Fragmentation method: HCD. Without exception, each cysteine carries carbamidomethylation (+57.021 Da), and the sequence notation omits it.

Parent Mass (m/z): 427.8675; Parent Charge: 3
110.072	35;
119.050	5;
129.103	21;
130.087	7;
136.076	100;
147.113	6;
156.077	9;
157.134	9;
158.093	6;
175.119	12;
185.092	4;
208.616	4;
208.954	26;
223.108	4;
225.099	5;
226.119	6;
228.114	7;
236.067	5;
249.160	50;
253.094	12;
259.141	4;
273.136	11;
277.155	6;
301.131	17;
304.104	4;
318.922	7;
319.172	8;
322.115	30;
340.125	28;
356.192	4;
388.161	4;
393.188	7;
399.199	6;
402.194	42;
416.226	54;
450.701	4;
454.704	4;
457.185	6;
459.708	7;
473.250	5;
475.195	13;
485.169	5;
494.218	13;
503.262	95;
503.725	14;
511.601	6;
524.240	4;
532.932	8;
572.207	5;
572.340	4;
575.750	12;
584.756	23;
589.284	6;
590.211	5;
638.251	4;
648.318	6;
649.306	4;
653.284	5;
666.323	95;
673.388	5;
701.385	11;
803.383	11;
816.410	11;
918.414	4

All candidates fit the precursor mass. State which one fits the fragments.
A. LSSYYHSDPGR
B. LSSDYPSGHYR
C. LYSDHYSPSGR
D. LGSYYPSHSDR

Candidate C, LYSDHYSPSGR.

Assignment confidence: 0.99
Assignments: 110.07 immonium H | 136.08 immonium Y | 158.09 y_1-NH3 | 175.12 y_1 | 185.09 internal-SP | 208.62 y_4²⁺ | 225.10 internal-DH-CO | 249.16 a_2 | 253.09 internal-DH | 273.14 internal-HY-CO | 277.16 b_2 | 301.13 internal-HY | 319.17 y_3 | 322.12 internal-SDH-H2O | 340.13 internal-SDH | 388.16 internal-HYS | 393.19 y_7-H2O²⁺ | 399.20 y_4-NH3 | 402.19 y_7²⁺ | 416.23 y_4 | 450.70 y_8-H2O²⁺ | 459.71 y_8²⁺ | 494.22 y_9-H2O²⁺ | 503.26 y_5 | 575.75 y_10-H2O²⁺ | 584.76 y_10²⁺ | 648.32 y_6-H2O | 666.32 y_6 | 803.38 y_7 | 918.41 y_8